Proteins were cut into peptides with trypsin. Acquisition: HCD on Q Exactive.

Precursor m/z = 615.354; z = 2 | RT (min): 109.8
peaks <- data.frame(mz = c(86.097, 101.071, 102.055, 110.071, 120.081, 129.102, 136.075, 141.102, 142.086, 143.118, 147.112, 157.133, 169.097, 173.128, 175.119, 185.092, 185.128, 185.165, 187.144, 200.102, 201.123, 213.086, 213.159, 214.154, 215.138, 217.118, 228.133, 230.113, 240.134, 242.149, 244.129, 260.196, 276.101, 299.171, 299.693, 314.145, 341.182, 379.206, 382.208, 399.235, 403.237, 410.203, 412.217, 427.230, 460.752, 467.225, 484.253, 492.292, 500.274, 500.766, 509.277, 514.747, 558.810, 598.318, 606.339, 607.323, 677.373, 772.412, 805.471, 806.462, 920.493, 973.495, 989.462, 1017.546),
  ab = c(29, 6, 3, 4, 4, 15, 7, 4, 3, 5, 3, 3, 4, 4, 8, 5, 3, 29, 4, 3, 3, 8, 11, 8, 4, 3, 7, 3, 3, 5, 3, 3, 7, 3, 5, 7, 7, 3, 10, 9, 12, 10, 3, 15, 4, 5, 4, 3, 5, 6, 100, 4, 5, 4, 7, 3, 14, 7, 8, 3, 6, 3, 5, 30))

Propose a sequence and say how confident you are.
LVPDKANLGFR, near certain

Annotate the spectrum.
y9++ 509.277, y9 1017.546, imm L/I 86.097, a2 185.165, y6 677.373, y7++ 403.237, b2 213.159, y7 805.471, internal PD 213.086, y1 175.119, y5 606.339, internal NL 228.133, internal PDK 341.182, y8 920.493, y9-NH3++ 500.766, y9-H2O++ 500.274, internal PD-CO 185.092, y10++ 558.810, y8++ 460.752, imm F 120.081, internal DK 244.129, y3 379.206, y4 492.292, internal ANL 299.171, internal PDKA 412.217

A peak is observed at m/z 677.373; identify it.
m/z 677.373 is assigned as y6, that is, the last 6 residues (ANLGFR), charge 1+.

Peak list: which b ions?
b2.

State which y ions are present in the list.
y1, y3, y4, y5, y6, y7, y8, y9 and y10.

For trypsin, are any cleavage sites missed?
1, on the C-terminal side of K5.